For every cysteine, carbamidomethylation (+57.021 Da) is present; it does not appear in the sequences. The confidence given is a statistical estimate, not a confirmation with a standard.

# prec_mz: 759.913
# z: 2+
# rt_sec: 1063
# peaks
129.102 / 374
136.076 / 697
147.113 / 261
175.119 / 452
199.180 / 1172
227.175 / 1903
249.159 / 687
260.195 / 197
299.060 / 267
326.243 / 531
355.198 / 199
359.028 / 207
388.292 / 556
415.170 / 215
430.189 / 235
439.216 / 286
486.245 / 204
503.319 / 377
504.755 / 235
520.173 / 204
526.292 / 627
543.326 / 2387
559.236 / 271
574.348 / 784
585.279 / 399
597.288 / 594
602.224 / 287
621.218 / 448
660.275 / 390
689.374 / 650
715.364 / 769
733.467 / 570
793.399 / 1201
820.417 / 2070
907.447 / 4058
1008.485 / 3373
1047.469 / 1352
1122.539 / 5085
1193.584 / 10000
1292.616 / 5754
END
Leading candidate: ILVANTSMDADKIK
Reliability: confident
PTMs: none; Explained intensity: 64%; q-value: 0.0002; From protein: CCT-beta (PPAR00522_LOCUS9450, A0A7S0UYV1); Location: 237-250; Measured neutral mass: 1517.811 Da
Ions assigned: 1193.584 [y11], 1122.539 [y10], 907.447 [y8], 1008.485 [y9], 820.417 [y7], 227.175 [b2], 199.180 [a2], 574.348 [y5], 689.374 [y6], 597.288 [y11^2+], 388.292 [y3], 326.243 [b3], 503.319 [y4], 129.102 [y1-H2O], 147.113 [y1], 430.189 [internal-DADK], 504.755 [y9^2+], 260.195 [y2]

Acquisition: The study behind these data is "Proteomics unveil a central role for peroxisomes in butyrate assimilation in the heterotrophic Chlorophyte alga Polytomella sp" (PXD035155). Material from Polytomella sp. SAG 198.80 was analysed. Conditions of this sample: strain: SAG 198.80; material: cells; medium: HAP medium with acetate (1 gC/L); time: exponential growth phase. Enzyme used for proteolysis: trypsin. The instrument in this experiment was Q Exactive HF.